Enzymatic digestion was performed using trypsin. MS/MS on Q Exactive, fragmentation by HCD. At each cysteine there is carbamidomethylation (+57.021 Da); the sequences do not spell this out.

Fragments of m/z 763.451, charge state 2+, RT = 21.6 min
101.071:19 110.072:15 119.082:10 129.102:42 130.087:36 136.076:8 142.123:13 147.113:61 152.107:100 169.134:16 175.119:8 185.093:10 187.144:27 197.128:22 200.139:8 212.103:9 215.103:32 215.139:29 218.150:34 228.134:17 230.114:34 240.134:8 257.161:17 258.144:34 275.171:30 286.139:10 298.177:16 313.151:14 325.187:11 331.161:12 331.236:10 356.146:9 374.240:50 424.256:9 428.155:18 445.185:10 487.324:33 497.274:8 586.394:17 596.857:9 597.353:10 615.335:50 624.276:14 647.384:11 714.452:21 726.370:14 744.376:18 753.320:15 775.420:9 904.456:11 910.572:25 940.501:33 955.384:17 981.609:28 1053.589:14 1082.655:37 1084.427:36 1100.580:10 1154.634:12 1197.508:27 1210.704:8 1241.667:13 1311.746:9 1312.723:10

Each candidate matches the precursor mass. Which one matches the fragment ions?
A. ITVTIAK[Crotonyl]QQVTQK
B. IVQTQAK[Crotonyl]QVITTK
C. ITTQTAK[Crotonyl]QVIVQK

Candidate C: ITTQTAK[Crotonyl]QVIVQK. Count the b and y ions that match: 4 for A, 1 for B and 11 for C.

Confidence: 99%
Peak annotations: 101.071 Imm-Q; 129.102 y1-H2O; 130.087 y1-NH3; 147.113 y1; 187.144 a2; 197.128 b2-H2O; 200.139 internal QV-CO; 212.103 internal TQ-H2O; 215.139 b2; 228.134 internal QV; 230.114 internal TQ; 257.161 y2-H2O; 258.144 y2-NH3; 275.171 y2; 298.177 b3-H2O; 313.151 internal TTQ-H2O; 325.187 internal K[Crotonyl]Q; 331.161 internal TTQ; 374.240 y3; 424.256 internal K[Crotonyl]QV; 487.324 y4; 497.274 internal QTAK[Crotonyl]; 586.394 y5; 596.857 y10-H2O++; 597.353 y10-NH3++; 647.384 y11-H2O++; 714.452 y6; 910.572 y7; 940.501 b8; 981.609 y8; 1082.655 y9